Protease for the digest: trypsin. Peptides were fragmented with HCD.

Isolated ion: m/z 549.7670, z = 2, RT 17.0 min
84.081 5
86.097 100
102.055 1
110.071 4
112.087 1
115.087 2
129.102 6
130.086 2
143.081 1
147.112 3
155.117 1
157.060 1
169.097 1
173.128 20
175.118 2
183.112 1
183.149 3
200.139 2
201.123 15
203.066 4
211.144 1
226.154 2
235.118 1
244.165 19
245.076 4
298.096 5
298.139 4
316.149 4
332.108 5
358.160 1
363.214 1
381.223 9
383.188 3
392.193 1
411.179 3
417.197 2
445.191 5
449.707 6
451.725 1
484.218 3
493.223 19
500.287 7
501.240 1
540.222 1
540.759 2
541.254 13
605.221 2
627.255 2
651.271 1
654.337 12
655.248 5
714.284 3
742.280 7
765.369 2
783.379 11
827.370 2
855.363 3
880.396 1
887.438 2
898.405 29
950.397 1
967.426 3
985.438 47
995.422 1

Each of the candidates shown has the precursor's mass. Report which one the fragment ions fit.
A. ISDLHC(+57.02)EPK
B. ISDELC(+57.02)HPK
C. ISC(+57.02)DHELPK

B
Matched ions (b and y): 11 for A, 15 for B and 9 for C.

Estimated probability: 0.99
Peak assignments: {"imm K-NH3": 84.081, "imm L/I": 86.097, "imm E": 102.055, "imm H": 110.071, "y1-H2O": 129.102, "y1-NH3": 130.086, "y1": 147.112, "a2": 173.128, "b2-H2O": 183.112, "b2": 201.123, "int(SD)": 203.066, "y2-H2O": 226.154, "int(HP)": 235.118, "y2": 244.165, "int(DE)": 245.076, "int(C(+57.02)H)": 298.096, "b3-H2O": 298.139, "b3": 316.149, "int(SDE)": 332.108, "int(DEL)": 358.160, "y3-H2O": 363.214, "y3": 381.223, "y6-H2O^2": 383.188, "y6^2": 392.193, "int(LC(+57.02)H)": 411.179, "a4": 417.197, "b4": 445.191, "y7^2": 449.707, "y8-H2O^2": 484.218, "y8^2": 493.223, "int(ELC(+57.02)H)": 540.222, "precursor-H2O^2": 540.759, "y4": 541.254, "y5": 654.337, "y6-H2O": 765.369, "y6": 783.379, "a7": 827.370, "b7": 855.363, "y7-H2O": 880.396, "y7": 898.405, "y8-H2O": 967.426, "y8": 985.438}